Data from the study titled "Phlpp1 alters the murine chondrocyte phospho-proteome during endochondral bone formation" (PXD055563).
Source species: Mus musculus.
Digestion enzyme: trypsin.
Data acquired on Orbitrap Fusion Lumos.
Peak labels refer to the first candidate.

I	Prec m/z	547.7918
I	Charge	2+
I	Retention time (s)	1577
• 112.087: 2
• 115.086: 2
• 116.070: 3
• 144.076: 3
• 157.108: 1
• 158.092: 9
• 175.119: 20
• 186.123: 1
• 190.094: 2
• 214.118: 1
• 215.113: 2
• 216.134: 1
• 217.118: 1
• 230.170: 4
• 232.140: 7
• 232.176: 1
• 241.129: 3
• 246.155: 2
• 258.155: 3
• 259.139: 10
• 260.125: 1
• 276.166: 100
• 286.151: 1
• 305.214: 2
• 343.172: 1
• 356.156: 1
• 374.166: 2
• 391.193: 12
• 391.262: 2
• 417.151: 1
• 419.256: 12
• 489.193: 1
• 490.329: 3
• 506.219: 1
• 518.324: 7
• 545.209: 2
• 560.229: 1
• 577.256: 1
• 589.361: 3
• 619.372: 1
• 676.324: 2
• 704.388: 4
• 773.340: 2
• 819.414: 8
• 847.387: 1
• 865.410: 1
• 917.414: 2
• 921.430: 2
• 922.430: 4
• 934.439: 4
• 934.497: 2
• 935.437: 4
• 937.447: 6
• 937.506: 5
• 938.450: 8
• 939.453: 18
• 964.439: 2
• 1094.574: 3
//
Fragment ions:
175.119 y1+
276.166 y2+
391.193 y3+
506.219 y4+
577.256 y5+
676.324 y6+
419.256 b1+
518.324 b2+
589.361 b3+
704.388 b4+
819.414 b5+
157.108 y1-H2O+
158.092 y1-NH3+
258.155 y2-H2O+
259.139 y2-NH3+
374.166 y3-NH3+
489.193 y4-NH3+
560.229 y5-NH3+
391.262 a1+
490.329 a2+
1094.574 parent+
112.087 immonium R-NH3
305.214 tag ion
Rank 1: (tmtpro)-NVADDTR, 0.99
Precursor error: +0.2 ppm
Backbone bonds with an ion: 6 of 6
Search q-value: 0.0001
Residues whose order the peaks leave open: none